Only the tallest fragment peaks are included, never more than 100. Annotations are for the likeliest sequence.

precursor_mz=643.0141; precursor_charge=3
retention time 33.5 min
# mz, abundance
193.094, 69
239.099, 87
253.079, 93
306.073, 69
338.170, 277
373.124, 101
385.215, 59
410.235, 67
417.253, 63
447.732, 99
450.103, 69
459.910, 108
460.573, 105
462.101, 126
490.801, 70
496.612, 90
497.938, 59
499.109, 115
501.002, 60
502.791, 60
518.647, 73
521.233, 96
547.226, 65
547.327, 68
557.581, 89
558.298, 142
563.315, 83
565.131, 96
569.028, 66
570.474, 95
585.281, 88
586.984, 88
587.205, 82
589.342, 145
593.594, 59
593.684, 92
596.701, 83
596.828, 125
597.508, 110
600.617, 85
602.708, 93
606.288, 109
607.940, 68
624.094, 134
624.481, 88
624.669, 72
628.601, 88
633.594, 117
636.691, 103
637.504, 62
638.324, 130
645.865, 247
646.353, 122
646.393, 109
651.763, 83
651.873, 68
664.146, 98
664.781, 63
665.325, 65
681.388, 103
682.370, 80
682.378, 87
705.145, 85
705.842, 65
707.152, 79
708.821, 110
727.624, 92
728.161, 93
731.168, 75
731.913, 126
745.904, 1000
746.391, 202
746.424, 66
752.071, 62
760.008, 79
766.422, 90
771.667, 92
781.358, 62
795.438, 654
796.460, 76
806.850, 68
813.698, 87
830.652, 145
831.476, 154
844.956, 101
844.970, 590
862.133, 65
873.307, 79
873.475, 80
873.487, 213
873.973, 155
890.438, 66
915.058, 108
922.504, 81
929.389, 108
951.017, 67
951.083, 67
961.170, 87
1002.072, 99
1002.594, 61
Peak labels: y2+ +GY = 239.099, y3+ +V = 338.170, b3+ +LRD = 385.215, b11++ = 645.865, b12++ +A = 681.388, b13++ +E = 745.904, b14++ +V = 795.438, b15++ +V = 844.970, b16++ +G = 873.475, b7-NH3++ = 417.253, b16++ isotope = 873.973
Assignment: LRDIPRVEPDVAEVVGY [high]
Mods: none | Molecular formula: C86H139N23O27 | Calculated monoisotopic mass: 1926.0211 Da | Protein's organism: Mus musculus | Measured neutral mass: 1926.020 Da | Stretches of unproven order: L1-D3, I4-V11

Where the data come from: organism=Mus musculus. Recorded for this sample: material: kidney; extract: endogenous peptide extract. A protease was not used on the sample before the peptides were measured. The spectra were recorded on timsTOF HT.